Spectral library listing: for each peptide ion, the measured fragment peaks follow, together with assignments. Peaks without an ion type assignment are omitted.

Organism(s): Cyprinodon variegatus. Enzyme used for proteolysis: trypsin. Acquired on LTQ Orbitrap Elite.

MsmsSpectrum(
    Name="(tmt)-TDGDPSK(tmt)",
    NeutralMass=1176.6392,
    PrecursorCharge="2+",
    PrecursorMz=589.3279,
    mz_values=[230.170,303.223,331.217,376.276,446.245,463.309,503.268,542.349,560.360,600.282,618.292,732.406,802.378,847.433,1177.644],
    intensity_values=[83,7,10,22,27,7,6,5,100,3,93,10,2,5,62],
    label=["cleaved tag","a1+","b1+","y1+","b2+","y2+","b3+","y3-H2O+","y3+","b4-H2O+","b4+","y5+","b6+","y6+","p+"]
)
Conf.: 0.99

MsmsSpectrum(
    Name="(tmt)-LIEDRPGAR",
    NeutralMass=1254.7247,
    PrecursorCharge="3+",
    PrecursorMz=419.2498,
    mz_values=[102.055,112.087,155.081,158.092,175.119,226.119,230.170,246.156,286.151,303.178,315.260,343.254,382.219,383.204,400.231,428.344,456.339,539.305,556.330,585.381,654.331,671.359,700.408,783.374,800.397,896.457,913.485,982.586,1010.581,1255.730],
    intensity_values=[7,12,4,10,34,6,29,4,6,21,19,42,4,22,100,8,30,22,58,18,17,39,19,27,9,21,21,5,11,80],
    label=["Imm-E","Imm-R-NH3","PG internal","y1-NH3+","y1+","PGA internal","cleaved tag","y2+","y3-NH3+","y3+","a1+","b1+","y4-H2O+","y4-NH3+","y4+","a2+","b2+","y5-NH3+","y5+","b3+","y6-NH3+","y6+","b4+","y7-NH3+","y7+","y8-NH3+","y8+","a7+","b7+","p+"]
)
Conf.: 0.99

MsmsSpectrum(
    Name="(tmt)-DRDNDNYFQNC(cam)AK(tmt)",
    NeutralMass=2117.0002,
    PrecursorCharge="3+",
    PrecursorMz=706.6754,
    mz_values=[101.071,120.081,133.043,136.076,230.171,308.667,345.198,376.276,447.313,599.298,607.344,616.323,704.360,713.344,721.386,828.366,832.417,845.391,849.446,942.415,959.442,1094.505,1105.479,1122.503],
    intensity_values=[6,35,6,30,74,11,6,51,23,6,15,7,6,7,26,12,9,92,14,34,67,100,7,20],
    label=["Imm-Q","Imm-F","Imm-C(cam)","Imm-Y","cleaved tag","b3++","b1+","y1+","y2+","b3-NH3+","y3+","b3+","y4-NH3+","b4-NH3+","y4+","b5-NH3+","y5-NH3+","b5+","y5+","b6-NH3+","b6+","a7+","b7-NH3+","b7+"]
)
Conf.: 0.99